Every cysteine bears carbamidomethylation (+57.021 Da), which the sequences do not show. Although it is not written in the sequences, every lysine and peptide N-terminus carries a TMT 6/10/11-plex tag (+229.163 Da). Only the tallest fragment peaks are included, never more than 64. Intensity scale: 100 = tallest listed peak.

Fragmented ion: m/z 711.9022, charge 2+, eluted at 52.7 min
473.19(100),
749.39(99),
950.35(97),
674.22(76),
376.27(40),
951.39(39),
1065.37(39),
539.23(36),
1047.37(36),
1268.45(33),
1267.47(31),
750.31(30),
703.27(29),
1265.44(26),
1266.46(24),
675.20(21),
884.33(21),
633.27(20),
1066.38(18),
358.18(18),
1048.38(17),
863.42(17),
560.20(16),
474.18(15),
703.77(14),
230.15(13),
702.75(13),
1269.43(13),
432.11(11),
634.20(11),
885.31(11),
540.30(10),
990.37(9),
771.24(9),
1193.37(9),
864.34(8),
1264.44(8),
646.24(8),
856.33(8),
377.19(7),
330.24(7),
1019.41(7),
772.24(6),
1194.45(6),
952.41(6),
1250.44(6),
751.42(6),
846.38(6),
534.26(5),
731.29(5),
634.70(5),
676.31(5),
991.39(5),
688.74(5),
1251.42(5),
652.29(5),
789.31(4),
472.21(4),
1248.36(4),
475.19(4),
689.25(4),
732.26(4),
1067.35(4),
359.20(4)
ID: QDSNPLYK, 99%
Mods: only the fixed ones
Formula: C58[13C]8H105N13[15N]2O19
Theoretical neutral mass: 1421.7920 Da
Precursor mass error: -1.5 ppm
Share of listed intensity explained: 73%
Cleavages seen: 7 of 7
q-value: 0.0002
Protein: Integrin beta-7 (ITGB7, P26010)
Organism: Homo sapiens
Measured neutral mass: 1421.790 Da
Order taken from the database: none
Ion assignments:
* 376.27 = y1
* 539.23 = y2
* 652.29 = y3
* 749.39 = y4
* 863.42 = y5
* 432.11 = y5^2+
* 950.35 = y6
* 1065.37 = y7
* 358.18 = b1
* 473.19 = b2
* 560.20 = b3
* 674.22 = b4
* 771.24 = b5
* 884.33 = b6
* 1047.37 = b7
* 731.29 = y4-H2O
* 846.38 = y5-NH3
* 330.24 = a1
* 646.24 = a4
* 856.33 = a6
* 1019.41 = a7
* 702.75 = precursor-H2O^2+
* 703.77 = precursor-NH3^2+
* 377.19 = y1 isotope
* 474.18 = b2 isotope
* 540.30 = y2 isotope
* 675.20 = b4 isotope
* 750.31 = y4 isotope
* 864.34 = y5 isotope
* 885.31 = b6 isotope
* 951.39 = y6 isotope
* 1048.38 = b7 isotope
* 1066.38 = y7 isotope

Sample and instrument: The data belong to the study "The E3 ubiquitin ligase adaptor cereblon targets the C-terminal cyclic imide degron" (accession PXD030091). The study covers Homo sapiens and Bos taurus. The study maps C-terminal cyclic imide post-translational modifications in proteins and tests whether the E3 ligase adaptor cereblon recognises them as degrons. Proteomes of tissues (red blood cells, bovine lens) and human cell lines were profiled by TMT-labelled quantitative proteomics to see how cereblon regulates these modifications globally. Recorded for this sample: strain: MM.1S; material: cells. Enzyme: trypsin. Instrument: Orbitrap Fusion Lumos; fragmentation: CID. MS2 resolution: low (0.5 m/z tolerance).